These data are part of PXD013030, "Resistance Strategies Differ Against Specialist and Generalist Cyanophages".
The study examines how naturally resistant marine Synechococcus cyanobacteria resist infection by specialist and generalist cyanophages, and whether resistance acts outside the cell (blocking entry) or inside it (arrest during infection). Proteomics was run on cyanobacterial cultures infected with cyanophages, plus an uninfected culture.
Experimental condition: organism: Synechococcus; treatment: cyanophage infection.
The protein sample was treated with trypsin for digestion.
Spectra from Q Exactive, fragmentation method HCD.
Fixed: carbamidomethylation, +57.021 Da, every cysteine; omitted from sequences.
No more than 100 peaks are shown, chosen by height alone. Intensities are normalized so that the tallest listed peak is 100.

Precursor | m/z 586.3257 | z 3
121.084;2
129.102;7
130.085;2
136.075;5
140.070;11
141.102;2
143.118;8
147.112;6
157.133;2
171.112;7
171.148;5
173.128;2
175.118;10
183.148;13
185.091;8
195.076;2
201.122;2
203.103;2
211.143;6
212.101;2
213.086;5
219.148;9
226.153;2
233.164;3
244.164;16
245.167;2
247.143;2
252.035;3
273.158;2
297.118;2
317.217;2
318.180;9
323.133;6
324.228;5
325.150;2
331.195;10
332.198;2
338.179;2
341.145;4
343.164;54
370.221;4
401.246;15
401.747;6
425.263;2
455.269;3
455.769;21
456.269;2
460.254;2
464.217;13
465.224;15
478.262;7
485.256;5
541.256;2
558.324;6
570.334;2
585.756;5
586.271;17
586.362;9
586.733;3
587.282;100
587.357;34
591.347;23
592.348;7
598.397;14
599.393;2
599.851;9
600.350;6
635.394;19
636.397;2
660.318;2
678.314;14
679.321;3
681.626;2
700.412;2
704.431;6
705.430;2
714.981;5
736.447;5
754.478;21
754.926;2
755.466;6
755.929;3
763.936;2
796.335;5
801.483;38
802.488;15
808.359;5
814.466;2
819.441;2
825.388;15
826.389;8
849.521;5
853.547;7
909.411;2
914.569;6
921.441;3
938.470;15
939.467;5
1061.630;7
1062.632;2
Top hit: ETQSIHFLPILFSPK, almost certain
Elemental formula: C84H129N19O22; Calculated monoisotopic mass: 1755.9560 Da; Precursor mass error: -0.4 ppm; Explained intensity: 35%; Bond coverage: 12 of 14; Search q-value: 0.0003; Observed mass: 1755.955 Da; Order not fixed by the main ion series: Q3-I5
Fragment assignments:
| m/z | ion |
|---|---|
| 129.10 | y1-H2O |
| 130.09 | y1-NH3 |
| 147.11 | y1 |
| 203.10 | a2 |
| 213.09 | b2-H2O |
| 226.15 | y2-H2O |
| 244.16 | y2 |
| 245.17 | y2 iso1 |
| 324.23 | int(LPI) |
| 331.20 | y3 |
| 332.20 | y3 iso1 |
| 338.18 | int(SIH) |
| 341.15 | b3-H2O |
| 401.25 | y7 2+ |
| 401.75 | y7 2+ iso1 |
| 460.25 | y4-H2O |
| 478.26 | y4 |
| 541.26 | b5-H2O |
| 558.32 | int(PILFS) |
| 591.35 | y5 |
| 592.35 | y5 iso1 |
| 599.85 | y10 2+ |
| 600.35 | y10 2+ iso1 |
| 678.31 | b6-H2O |
| 679.32 | b6-H2O iso1 |
| 704.43 | y6 |
| 705.43 | y6 iso1 |
| 754.93 | y13-H2O 2+ |
| 763.94 | y13 2+ |
| 801.48 | y7 |
| 802.49 | y7 iso1 |
| 814.47 | y14 2+ |
| 825.39 | b7-H2O |
| 826.39 | b7-H2O iso1 |
| 914.57 | y8 |
| 938.47 | b8-H2O |
| 939.47 | b8-H2O iso1 |
| 1061.63 | y9 |
| 1062.63 | y9 iso1 |